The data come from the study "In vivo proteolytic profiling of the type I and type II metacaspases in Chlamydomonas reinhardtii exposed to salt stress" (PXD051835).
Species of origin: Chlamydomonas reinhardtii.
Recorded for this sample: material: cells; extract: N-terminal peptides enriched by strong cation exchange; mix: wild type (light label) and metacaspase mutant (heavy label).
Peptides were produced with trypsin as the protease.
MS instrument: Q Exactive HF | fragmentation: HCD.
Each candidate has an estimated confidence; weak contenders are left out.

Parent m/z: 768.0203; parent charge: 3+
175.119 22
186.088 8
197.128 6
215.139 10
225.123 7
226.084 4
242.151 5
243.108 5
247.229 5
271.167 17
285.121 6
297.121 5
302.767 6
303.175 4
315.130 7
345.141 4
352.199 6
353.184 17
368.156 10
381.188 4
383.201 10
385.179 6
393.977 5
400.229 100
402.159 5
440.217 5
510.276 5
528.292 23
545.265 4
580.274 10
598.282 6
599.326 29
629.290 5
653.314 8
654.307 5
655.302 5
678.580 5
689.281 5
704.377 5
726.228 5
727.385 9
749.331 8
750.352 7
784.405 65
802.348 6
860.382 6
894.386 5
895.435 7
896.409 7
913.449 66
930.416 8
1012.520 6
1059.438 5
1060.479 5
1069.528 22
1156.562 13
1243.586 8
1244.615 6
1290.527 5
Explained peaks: 175.12 (y1 +R), 303.18 (y2 +Q), 400.23 (y3 +P), 528.29 (y4 +Q), 599.33 (y5 +A), 727.39 (y6 +Q), 784.41 (y7 +G), 913.45 (y8 +E), 1012.52 (y9 +V), 1069.53 (y10 +G), 1156.56 (y11 +S), 1243.59 (y12 +S), 545.27 (b5), 802.35 (b8 +AGE), 930.42 (b10 +GA), 1290.53 (b14), 383.20 (y3-NH3), 510.28 (y4-H2O), 895.44 (y8-H2O), 896.41 (y8-NH3), 225.12 (b2-H2O), 353.18 (b3-H2O), 440.22 (b4-H2O), 598.28 (b6-H2O), 655.30 (b7-H2O), 215.14 (a2), 186.09 (internal GQ), 242.15 (internal LQ), 297.12 (internal EGQ-H2O), 315.13 (internal EGQ), 345.14 (internal SAGE)
Assignment: ELQSSAGEGAESSGVEGQAQPQR (confident, 99%)
Calculated monoisotopic mass: 2301.0469 Da; Precursor error: -3.4 ppm; Intensity explained: 74%; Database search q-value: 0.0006; Protein: Rhodanese domain-containing protein (CHLRE_09g416850v5, A0A2K3DG19); Location: 1596-1618; Species: Chlamydomonas reinhardtii; Measured neutral mass: 2301.039 Da